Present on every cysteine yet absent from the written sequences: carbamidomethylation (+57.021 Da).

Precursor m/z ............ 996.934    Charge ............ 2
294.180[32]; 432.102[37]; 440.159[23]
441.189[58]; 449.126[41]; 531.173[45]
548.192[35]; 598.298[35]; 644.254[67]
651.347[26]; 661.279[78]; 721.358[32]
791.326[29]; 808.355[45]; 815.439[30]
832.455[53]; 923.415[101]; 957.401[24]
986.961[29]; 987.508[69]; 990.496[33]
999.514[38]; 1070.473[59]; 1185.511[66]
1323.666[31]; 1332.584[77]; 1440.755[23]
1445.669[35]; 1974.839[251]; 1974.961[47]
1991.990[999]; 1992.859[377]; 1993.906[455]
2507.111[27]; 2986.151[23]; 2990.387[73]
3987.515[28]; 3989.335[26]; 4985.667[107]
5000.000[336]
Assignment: QCCVIFDFSDCVSDLK
Match probability: 90%
Alternative assignments: -
Formula: C84H129N21O29S3; Theoretical neutral mass: 1991.8427 Da; Share of listed intensity explained: 28%; Bond coverage: 7 of 15; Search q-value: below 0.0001; Neutral mass: 1991.853 Da; Order taken from the database: Q1-C3, S9-D10, C11-K16
Matched peaks:
| m/z | ion |
|---|---|
| 432.102 | b3-NH3 |
| 449.126 | b3 |
| 531.173 | b4-NH3 |
| 548.192 | b4 |
| 644.254 | b5-NH3 |
| 661.279 | b5 |
| 721.358 | y6 |
| 791.326 | b6-NH3 |
| 808.355 | b6 |
| 923.415 | y8 |
| 1070.473 | y9 |
| 1185.511 | y10 |
| 1332.584 | y11 |
| 1445.669 | y12 |
| 1992.859 | prec |

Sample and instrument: The sample was obtained from Adineta vaga. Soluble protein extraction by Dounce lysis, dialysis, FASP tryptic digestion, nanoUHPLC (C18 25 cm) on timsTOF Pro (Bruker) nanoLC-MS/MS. Recorded for this sample: material: whole animal soluble protein extract. Digestion: trypsin. Note that the instrument was timsTOF Pro.